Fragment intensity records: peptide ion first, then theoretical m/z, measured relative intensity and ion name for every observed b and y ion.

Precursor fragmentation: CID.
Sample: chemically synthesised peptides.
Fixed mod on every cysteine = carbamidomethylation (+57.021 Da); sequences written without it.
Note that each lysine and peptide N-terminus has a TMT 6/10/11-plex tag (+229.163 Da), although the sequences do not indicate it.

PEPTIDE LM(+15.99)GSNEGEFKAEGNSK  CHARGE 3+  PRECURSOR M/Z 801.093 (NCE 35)
343.254   18 "b1", 376.276   11 "y1", 463.308   9 "y2", 490.290   11 "b2", 547.311   2 "b3", 577.351   5 "y3", 596.359   14 "y7²⁺", 634.343   68 "b4"
669.893   100 "y8²⁺", 748.386   12 "b5", 763.415   77 "y5", 784.413   21 "b10²⁺", 819.932   21 "b11²⁺", 827.446   5 "y11²⁺", 834.452   32 "y6", 877.429   23 "b6"
884.468   80 "y12²⁺", 927.984   2 "y13²⁺", 956.494   14 "y14²⁺", 969.985   21 "b14²⁺", 1013.501   9 "b15²⁺", 1030.012   36 "y15²⁺", 1063.493   20 "b8", 1210.561   4 "b9"
1524.842   2 "y10"

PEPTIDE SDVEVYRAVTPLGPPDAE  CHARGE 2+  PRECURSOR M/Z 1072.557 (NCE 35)
431.177   4 "y4", 432.229   5 "b2", 528.230   18 "y5", 531.298   6 "b3", 585.251   7 "y6", 611.825   1 "y12²⁺", 624.843   2 "b9²⁺", 660.340   11 "b4"
675.367   3 "b10²⁺", 693.357   1 "y13²⁺", 698.336   2 "y7", 723.893   2 "b11²⁺", 742.891   2 "y14²⁺", 759.409   8 "b5", 780.435   9 "b12²⁺", 795.388   19 "y8"
807.412   4 "y15²⁺", 808.946   12 "b13²⁺", 856.946   7 "y16²⁺", 857.472   20 "b14²⁺", 896.436   16 "y9", 905.999   7 "b15²⁺", 914.460   15 "y17²⁺", 922.472   7 "b6"
963.512   100 "b16²⁺", 995.504   4 "y10", 999.031   45 "b17²⁺", 1078.573   2 "b7", 1149.610   5 "b8", 1222.643   7 "y12", 1248.679   18 "b9", 1349.726   24 "b10"
1385.706   7 "y13", 1446.779   1 "b11", 1484.774   7 "y14", 1559.863   9 "b12", 1613.817   5 "y15", 1616.885   12 "b13", 1712.885   3 "y16", 1713.937   3 "b14"

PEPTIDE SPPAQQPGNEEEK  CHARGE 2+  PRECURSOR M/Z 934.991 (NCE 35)
317.202   4 "b1", 376.276   4 "y1", 505.318   4 "y2", 582.345   2 "b4", 634.361   4 "y3", 710.403   6 "b5", 728.367   2 "y11²⁺", 763.404   2 "y4"
776.894   100 "y12²⁺", 838.462   16 "b6", 877.446   1 "y5", 1031.521   29 "y7", 1106.579   1 "b9", 1159.579   3 "y8", 1235.622   2 "b10", 1287.638   1 "y9"
1358.675   1 "y10", 1364.664   2 "b11", 1455.728   2 "y11", 1493.707   3 "b12", 1552.781   13 "y12"

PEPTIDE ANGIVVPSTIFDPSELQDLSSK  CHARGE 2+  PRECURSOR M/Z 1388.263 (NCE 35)
415.250   2 "b2", 463.308   2 "y2", 472.272   12 "b3", 550.340   2 "y3", 585.356   17 "b4", 663.424   13 "y4", 684.424   33 "b5", 778.451   2 "y5"
783.493   48 "b6", 906.509   1 "y6", 967.577   4 "b8", 997.020   3 "y16²⁺", 1019.593   8 "y7", 1068.625   4 "b9", 1148.636   2 "y8", 1181.709   5 "b10"
1328.778   4 "b11", 1332.721   100 "y10", 1443.804   55 "b12", 1447.748   8 "y11", 1594.816   3 "y12", 1707.900   2 "y13", 1756.932   2 "b15", 1808.948   2 "y14"
1870.016   1 "b16", 1993.033   38 "y16", 1998.074   1 "b17"

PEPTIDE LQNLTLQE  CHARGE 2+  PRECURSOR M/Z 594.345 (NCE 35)
276.119   40 "y2", 343.254   13 "b1", 389.203   17 "y3", 471.313   10 "b2", 490.251   22 "y4", 603.335   3 "y5", 698.440   36 "b4", 717.378   3 "y6"
799.488   60 "b5", 845.436   5 "y7", 912.572   100 "b6", 1040.630   7 "b7"

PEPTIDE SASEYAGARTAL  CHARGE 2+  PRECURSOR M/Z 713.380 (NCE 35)
317.202   19 "b1", 330.195   1 "y7²⁺", 388.239   16 "b2", 411.727   4 "y8²⁺", 460.288   9 "y4", 475.271   21 "b3", 476.248   5 "y9²⁺", 519.764   3 "y10²⁺"
531.325   8 "y5", 555.283   1 "y11²⁺", 561.791   63 "b9²⁺", 588.346   26 "y6", 604.314   100 "b4", 612.315   27 "b10²⁺", 647.833   58 "b11²⁺", 659.383   23 "y7"
767.377   41 "b5", 822.447   82 "y8", 838.414   48 "b6", 895.436   23 "b7", 951.489   16 "y9", 966.473   33 "b8", 1038.521   36 "y10", 1109.559   37 "y11"